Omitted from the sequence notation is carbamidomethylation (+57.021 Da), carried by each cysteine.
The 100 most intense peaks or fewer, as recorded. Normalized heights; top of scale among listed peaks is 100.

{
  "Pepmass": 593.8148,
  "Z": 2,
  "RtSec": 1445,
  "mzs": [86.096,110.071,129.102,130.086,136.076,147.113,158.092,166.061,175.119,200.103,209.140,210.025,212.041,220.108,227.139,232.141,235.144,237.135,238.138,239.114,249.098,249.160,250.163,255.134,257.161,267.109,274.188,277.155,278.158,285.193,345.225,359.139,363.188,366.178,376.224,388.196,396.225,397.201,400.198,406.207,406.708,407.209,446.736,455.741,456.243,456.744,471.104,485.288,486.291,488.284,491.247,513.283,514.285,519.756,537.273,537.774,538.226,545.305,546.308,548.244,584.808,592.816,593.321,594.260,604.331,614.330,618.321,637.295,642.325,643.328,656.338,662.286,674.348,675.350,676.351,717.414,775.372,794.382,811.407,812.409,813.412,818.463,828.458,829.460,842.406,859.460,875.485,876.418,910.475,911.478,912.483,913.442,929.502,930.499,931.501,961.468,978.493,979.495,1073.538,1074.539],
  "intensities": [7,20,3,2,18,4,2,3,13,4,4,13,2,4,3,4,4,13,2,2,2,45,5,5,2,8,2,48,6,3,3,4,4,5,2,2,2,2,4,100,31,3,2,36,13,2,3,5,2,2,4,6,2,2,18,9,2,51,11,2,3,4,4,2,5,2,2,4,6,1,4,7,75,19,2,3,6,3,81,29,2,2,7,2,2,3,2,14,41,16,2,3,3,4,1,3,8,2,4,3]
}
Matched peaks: 175.119 y1 +R, 274.188 y2 +V, 345.225 y3 +A, 488.284 y4 +E[+14.0157], 545.305 y5 +G, 674.348 y6 +E, 811.407 y7 +H, 406.207 y7²⁺, 910.475 y8 +V, 455.741 y8²⁺, 1073.538 y9 +Y, 537.273 y9²⁺, 277.155 b2 +LY, 376.224 b3 +V, 513.283 b4 +H, 642.325 b5 +E, 842.406 b7 +GE[+14.0157], 913.442 b8 +A, 158.092 y1-NH3, 257.161 y2-NH3, 656.338 y6-H2O, 794.382 y7-NH3, 397.201 y7-H2O²⁺, 446.736 y8-H2O²⁺, 249.160 a2, 485.288 a4, 614.330 a5, 584.808 precursor-H2O²⁺, 209.140 int VH-CO, 237.135 int VH, 239.114 int HE-CO, 249.098 int HE-H2O, 267.109 int HE, 366.178 int VHE, 400.198 int YVH, 86.096 imm L/I, 110.071 imm H, 136.076 imm Y, 238.138 int VH+i, 250.163 a2+i, 278.158 b2+i, 406.708 y7²⁺+i, 407.209 y7²⁺+2i, 456.243 y8²⁺+i, 456.744 y8²⁺+2i, 486.291 a4+i, 514.285 b4+i, 537.774 y9²⁺+i, 546.308 y5+i, 643.328 b5+i, 675.350 y6+i, 676.351 y6+2i, 812.409 y7+i, 813.412 y7+2i, 911.478 y8+i, 912.483 y8+2i, 1074.539 y9+i
Candidate: LYVHEGE[+14.0157]AVR
Estimated probability: 0.90
Mods: methylation on E7; Precursor error: +0.7 ppm; Matched intensity: 83%; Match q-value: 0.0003; Precursor neutral mass: 1185.615 Da

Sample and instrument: The specimen is from Prevotella intermedia ATCC 25611 = DSM 20706. Recorded for this sample: strain: ATCC 25611. Proteolysis: trypsin. Instrument = Orbitrap Fusion Lumos.